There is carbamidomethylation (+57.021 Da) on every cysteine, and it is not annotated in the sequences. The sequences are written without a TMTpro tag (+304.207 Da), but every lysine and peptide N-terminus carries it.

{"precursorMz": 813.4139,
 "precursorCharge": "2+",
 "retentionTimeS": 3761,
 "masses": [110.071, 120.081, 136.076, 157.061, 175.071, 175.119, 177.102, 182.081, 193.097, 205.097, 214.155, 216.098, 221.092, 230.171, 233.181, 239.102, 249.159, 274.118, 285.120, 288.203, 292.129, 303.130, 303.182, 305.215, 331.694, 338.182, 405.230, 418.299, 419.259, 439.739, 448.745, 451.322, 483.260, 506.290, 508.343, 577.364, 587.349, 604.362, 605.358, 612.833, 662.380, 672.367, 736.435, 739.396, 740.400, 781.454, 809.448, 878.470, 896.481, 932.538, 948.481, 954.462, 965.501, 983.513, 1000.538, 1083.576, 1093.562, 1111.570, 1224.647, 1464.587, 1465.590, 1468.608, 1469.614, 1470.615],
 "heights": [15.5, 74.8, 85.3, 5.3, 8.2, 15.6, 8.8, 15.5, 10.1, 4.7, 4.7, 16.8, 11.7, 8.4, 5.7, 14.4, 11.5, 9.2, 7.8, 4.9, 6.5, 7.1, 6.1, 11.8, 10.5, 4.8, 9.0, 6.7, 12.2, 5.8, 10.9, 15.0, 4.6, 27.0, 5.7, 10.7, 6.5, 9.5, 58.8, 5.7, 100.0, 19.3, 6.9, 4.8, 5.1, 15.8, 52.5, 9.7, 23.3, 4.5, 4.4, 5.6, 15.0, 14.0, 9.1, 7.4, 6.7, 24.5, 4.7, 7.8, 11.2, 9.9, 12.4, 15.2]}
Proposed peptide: NSVGFSSQLYGY - 0.99
Modifications: only the fixed ones | Theoretical neutral mass: 1624.8058 Da | Source protein: Small ribosomal subunit protein mS27 (MRPS27, Q92552) | Position in protein: 217-228 | Organism: Homo sapiens
Assignments:
y1 182.081
y2 239.102
b1 419.259
b2 506.290
b3 605.358
b4 662.380
b5 809.448
b6 896.481
b7 983.513
b8 1111.570
b9 1224.647
y2-H2O 221.092
b3-H2O 587.349
b6-H2O 878.470
b7-H2O 965.501
b8-H2O 1093.562
a3 577.364
a5 781.454
a8 1083.576
int(SS-H2O) 157.061
int(SS) 175.071
int(GF-CO) 177.102
int(GF) 205.097
int(SQ) 216.098
int(GFS-H2O) 274.118
int(SSQ-H2O) 285.120
int(GFS) 292.129
int(SSQ) 303.130
imm. F 120.081
imm. Y 136.076
tag ion 305.215

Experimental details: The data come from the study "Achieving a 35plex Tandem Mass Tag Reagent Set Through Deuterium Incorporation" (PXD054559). The sample was prepared from Homo sapiens. Recorded for this sample: material: cells. Digestion was done with trypsin. The peptide ions were fragmented by HCD.